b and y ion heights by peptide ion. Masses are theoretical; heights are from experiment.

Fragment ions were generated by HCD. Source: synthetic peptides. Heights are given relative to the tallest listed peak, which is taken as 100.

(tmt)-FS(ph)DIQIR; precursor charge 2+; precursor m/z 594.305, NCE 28
m/z:175.119 height:40.99 ion:y1
m/z:288.203 height:17.00 ion:y2
m/z:377.239 height:9.00 ion:b1
m/z:416.262 height:18.01 ion:y3
m/z:529.346 height:100.00 ion:y4
m/z:544.237 height:11.00 ion:b2
m/z:644.373 height:27.00 ion:y5
m/z:659.264 height:41.99 ion:b3
m/z:772.348 height:11.00 ion:b4
m/z:900.407 height:13.00 ion:b5
m/z:1013.491 height:7.00 ion:b6

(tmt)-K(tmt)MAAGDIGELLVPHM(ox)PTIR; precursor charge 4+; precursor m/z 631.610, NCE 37
m/z:175.119 height:3.00 ion:y1
m/z:385.703 height:8.00 ion:y6^2
m/z:395.257 height:1.00 ion:b3^2
m/z:430.775 height:1.00 ion:b4^2
m/z:434.229 height:14.00 ion:y7^2
m/z:459.286 height:1.00 ion:b5^2
m/z:486.303 height:11.00 ion:y4
m/z:516.799 height:25.00 ion:b6^2
m/z:573.341 height:11.00 ion:b7^2
m/z:601.852 height:18.99 ion:b8^2
m/z:633.339 height:6.00 ion:y5
m/z:666.373 height:100.00 ion:b9^2
m/z:722.915 height:50.98 ion:b10^2
m/z:770.398 height:2.00 ion:y6
m/z:779.457 height:10.00 ion:b11^2
m/z:828.992 height:2.00 ion:b12^2
m/z:867.451 height:14.00 ion:y7
m/z:966.519 height:1.00 ion:y8
m/z:1331.739 height:1.00 ion:b9

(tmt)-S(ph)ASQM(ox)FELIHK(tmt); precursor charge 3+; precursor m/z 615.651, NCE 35
m/z:257.171 height:66.99 ion:y2^2
m/z:313.713 height:12.00 ion:y3^2
m/z:370.255 height:4.00 ion:y4^2
m/z:376.276 height:66.99 ion:y1
m/z:397.169 height:5.00 ion:b1
m/z:434.776 height:2.00 ion:y5^2
m/z:468.206 height:2.00 ion:b2
m/z:508.311 height:2.00 ion:y6^2
m/z:513.335 height:100.00 ion:y2
m/z:555.238 height:3.00 ion:b3
m/z:626.419 height:27.00 ion:y3
m/z:683.296 height:14.00 ion:b4
m/z:739.503 height:12.00 ion:y4
m/z:830.332 height:11.00 ion:b5
m/z:868.545 height:4.00 ion:y5
m/z:977.400 height:1.00 ion:b6
m/z:1106.443 height:4.00 ion:b7

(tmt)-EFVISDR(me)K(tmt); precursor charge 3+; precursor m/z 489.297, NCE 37
m/z:273.700 height:100.00 ion:y2^2
m/z:331.213 height:18.01 ion:y3^2
m/z:359.213 height:36.01 ion:b1
m/z:374.729 height:4.00 ion:y4^2
m/z:376.276 height:52.00 ion:y1
m/z:431.271 height:5.00 ion:y5^2
m/z:480.806 height:6.00 ion:y6^2
m/z:506.281 height:60.99 ion:b2
m/z:545.808 height:7.00 ion:b7^2
m/z:546.393 height:4.00 ion:y2
m/z:554.340 height:35.01 ion:y7^2
m/z:605.350 height:79.00 ion:b3
m/z:718.434 height:25.00 ion:b4
m/z:748.451 height:3.00 ion:y4
m/z:805.466 height:7.00 ion:b5
m/z:861.536 height:3.00 ion:y5
m/z:920.493 height:18.99 ion:b6
m/z:960.604 height:2.00 ion:y6
m/z:1107.672 height:1.00 ion:y7

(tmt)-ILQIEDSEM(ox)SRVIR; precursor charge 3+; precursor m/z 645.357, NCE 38
m/z:175.119 height:100.00 ion:y1
m/z:272.190 height:18.82 ion:y4^2
m/z:288.203 height:12.94 ion:y2
m/z:315.706 height:17.65 ion:y5^2
m/z:343.254 height:67.04 ion:b1
m/z:387.271 height:15.30 ion:y3
m/z:389.224 height:4.71 ion:y6^2
m/z:456.338 height:63.53 ion:b2
m/z:497.261 height:17.65 ion:y8^2
m/z:554.774 height:5.88 ion:y9^2
m/z:584.397 height:96.48 ion:b3
m/z:630.405 height:2.35 ion:y5
m/z:697.481 height:24.71 ion:b4
m/z:774.400 height:2.35 ion:b11^2
m/z:826.524 height:12.94 ion:b5
m/z:941.551 height:27.05 ion:b6

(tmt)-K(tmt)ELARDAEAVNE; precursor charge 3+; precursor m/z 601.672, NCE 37
m/z:148.060 height:42.09 ion:y1
m/z:262.103 height:48.41 ion:y2
m/z:294.218 height:9.47 ion:b1^2
m/z:358.739 height:22.10 ion:b2^2
m/z:361.172 height:2.11 ion:y3
m/z:415.281 height:13.68 ion:b3^2
m/z:450.800 height:6.31 ion:b4^2
m/z:528.850 height:5.26 ion:b5^2
m/z:586.364 height:23.15 ion:b6^2
m/z:621.882 height:6.31 ion:b7^2
m/z:686.403 height:100.00 ion:b8^2
m/z:716.471 height:2.11 ion:b2
m/z:721.922 height:93.68 ion:b9^2
m/z:771.456 height:24.20 ion:b10^2
m/z:828.478 height:12.63 ion:b11^2
m/z:974.454 height:1.05 ion:y9
m/z:1087.538 height:1.05 ion:y10

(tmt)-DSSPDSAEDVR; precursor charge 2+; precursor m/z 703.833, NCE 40
m/z:175.119 height:20.00 ion:y1
m/z:274.187 height:100.00 ion:y2
m/z:345.197 height:12.00 ion:b1
m/z:389.214 height:4.00 ion:y3
m/z:432.229 height:6.00 ion:b2
m/z:519.261 height:10.00 ion:b3
m/z:676.326 height:8.00 ion:y6
m/z:731.341 height:9.00 ion:b5
m/z:818.373 height:2.00 ion:b6
m/z:888.406 height:2.00 ion:y8
m/z:889.410 height:2.00 ion:b7
m/z:1018.453 height:1.00 ion:b8
m/z:1062.470 height:3.00 ion:y10
m/z:1133.480 height:5.00 ion:b9

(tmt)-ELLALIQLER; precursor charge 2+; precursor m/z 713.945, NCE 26
m/z:175.119 height:100.00 ion:y1
m/z:304.162 height:8.33 ion:y2
m/z:359.213 height:66.65 ion:b1
m/z:472.297 height:50.00 ion:b2
m/z:545.304 height:8.33 ion:y4
m/z:585.381 height:58.35 ion:b3
m/z:656.418 height:41.67 ion:b4
m/z:658.388 height:25.00 ion:y5
m/z:769.502 height:50.00 ion:b5
m/z:771.472 height:16.66 ion:y6
m/z:842.509 height:58.35 ion:y7
m/z:882.586 height:58.35 ion:b6
m/z:955.594 height:50.00 ion:y8
m/z:1010.645 height:33.33 ion:b7
m/z:1068.678 height:58.35 ion:y9
m/z:1123.729 height:16.66 ion:b8
m/z:1252.771 height:58.35 ion:b9

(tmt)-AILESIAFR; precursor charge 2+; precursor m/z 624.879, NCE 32
m/z:175.119 height:100.00 ion:y1
m/z:301.207 height:70.02 ion:b1
m/z:322.187 height:9.00 ion:y2
m/z:393.224 height:9.00 ion:y3
m/z:414.291 height:54.00 ion:b2
m/z:506.309 height:9.00 ion:y4
m/z:527.375 height:32.01 ion:b3
m/z:593.341 height:64.01 ion:y5
m/z:656.418 height:64.01 ion:b4
m/z:722.383 height:27.00 ion:y6
m/z:743.450 height:71.00 ion:b5
m/z:835.467 height:60.99 ion:y7
m/z:856.534 height:42.99 ion:b6
m/z:927.571 height:93.02 ion:b7
m/z:948.551 height:60.01 ion:y8
m/z:1074.640 height:30.00 ion:b8